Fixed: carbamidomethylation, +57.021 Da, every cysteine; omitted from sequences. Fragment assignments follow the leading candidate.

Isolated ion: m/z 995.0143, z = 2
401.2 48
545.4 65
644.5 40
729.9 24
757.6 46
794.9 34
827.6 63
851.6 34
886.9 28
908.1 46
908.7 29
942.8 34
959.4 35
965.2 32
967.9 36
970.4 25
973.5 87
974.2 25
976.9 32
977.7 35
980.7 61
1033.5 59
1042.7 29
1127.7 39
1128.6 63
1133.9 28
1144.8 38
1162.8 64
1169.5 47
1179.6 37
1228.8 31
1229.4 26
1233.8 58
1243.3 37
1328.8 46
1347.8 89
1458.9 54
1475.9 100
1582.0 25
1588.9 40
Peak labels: 545.4: y4, 644.5: y5, 757.6: y6, 1033.5: y8, 1162.8: y9, 1233.8: y10, 1347.8: y11, 1475.9: y12, 1588.9: y13, 851.6: y14^2+, 908.1: y15^2+, 827.6: b7, 1582.0: b13, 1328.8: b11-NH3
Peptide call: (carb)-MILIQNAEFELVHNFK (more likely than not)
Observed mass: 1988.014 Da

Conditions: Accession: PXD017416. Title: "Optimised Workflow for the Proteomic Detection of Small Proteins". Sampled organism(s): Bacillus subtilis subsp. subtilis str. 168. Sample conditions: strain: 168 trp+; material: cells; extract: Lys-C digest; method: LTQ Orbitrap Elite, CID. Fragmented using CID. Fragment masses are of low resolution, good to about 0.5 m/z.